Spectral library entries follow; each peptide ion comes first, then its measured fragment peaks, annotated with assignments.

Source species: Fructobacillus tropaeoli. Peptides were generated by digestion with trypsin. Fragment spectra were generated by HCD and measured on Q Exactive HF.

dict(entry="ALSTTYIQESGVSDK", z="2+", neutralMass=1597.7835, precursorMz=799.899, peaks=[(70.066, 32), (72.081, 62, "V immonium"), (74.061, 19, "T immonium"), (84.045, 36, "E-H2O immonium"), (84.081, 25, "K-NH3 immonium"), (86.097, 92, "L/I immonium"), (87.056, 9), (101.071, 37, "Q immonium"), (102.055, 13, "E immonium"), (120.081, 9), (129.102, 55, "y1-H2O"), (130.086, 14, "y1-NH3"), (136.076, 46, "Y immonium"), (143.118, 27), (147.113, 30, "y1"), (157.097, 25, "internal GV"), (157.134, 100, "a2"), (161.092, 8, "internal ST-CO"), (171.076, 16, "internal ST-H2O"), (171.113, 47), (181.096, 9), (183.149, 12), (185.092, 10), (185.129, 69, "b2"), (189.087, 13, "internal ST"), (201.087, 10), (201.122, 8, "internal LS"), (205.101, 28), (211.143, 13), (217.081, 8, "internal ES"), (226.118, 10), (233.096, 21), (237.123, 12, "internal TY-CO"), (240.134, 10), (244.092, 9), (244.128, 8, "y2-H2O"), (248.161, 15), (249.160, 8), (254.113, 11), (254.149, 11, "b3-H2O"), (258.107, 7, "internal QE"), (262.138, 8, "y2"), (265.121, 8, "internal TY"), (272.124, 20), (272.160, 16, "b3"), (282.180, 17), (292.129, 11), (300.155, 13), (303.718, 19), (303.760, 7), (318.145, 8), (337.187, 8), (348.153, 9), (349.173, 31, "y3"), (355.198, 11, "b4-H2O"), (401.165, 9), (435.183, 7), (438.233, 9), (456.244, 11, "b5-H2O"), (505.260, 12, "y5"), (592.294, 18, "y6"), (648.323, 25), (713.269, 8), (721.331, 14, "y7")])
Chance of being right: 99%

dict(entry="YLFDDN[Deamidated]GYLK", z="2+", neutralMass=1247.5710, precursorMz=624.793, peaks=[(55.055, 2), (56.050, 2), (60.045, 2), (69.070, 1), (70.066, 10), (72.081, 24), (74.061, 4), (84.045, 3), (84.081, 6, "K-NH3 immonium"), (86.097, 63, "L/I immonium"), (87.056, 2), (88.040, 3, "D immonium"), (101.071, 3), (102.055, 3), (104.053, 2), (110.071, 7), (119.049, 2), (120.081, 27, "F immonium"), (129.102, 10, "y1-H2O"), (130.087, 4, "y1-NH3"), (133.061, 2), (136.076, 100, "Y immonium"), (143.118, 2), (147.113, 8, "y1"), (157.133, 2), (159.092, 2), (171.112, 1), (173.128, 1), (175.119, 4), (183.112, 1), (185.127, 1), (185.165, 2), (187.107, 2), (199.180, 3), (200.140, 3), (201.123, 2), (204.137, 2), (213.124, 5), (213.151, 4), (215.139, 1), (221.091, 1, "internal GY"), (227.174, 1), (228.135, 1), (233.164, 2), (235.108, 2, "internal FD-CO"), (242.188, 1, "y2-H2O"), (244.093, 2), (249.160, 72, "a2"), (251.149, 1), (258.144, 1), (260.197, 6, "y2"), (263.103, 2, "internal FD"), (276.165, 2), (277.154, 15, "b2"), (303.730, 2), (336.119, 2, "internal N[Deamidated]GY"), (378.128, 1, "internal FDD"), (405.139, 2), (423.259, 3, "y3"), (433.134, 1), (480.282, 11, "y4"), (595.309, 7, "y5"), (710.330, 5, "y6"), (825.364, 2, "y7")])
Chance of being right: 99%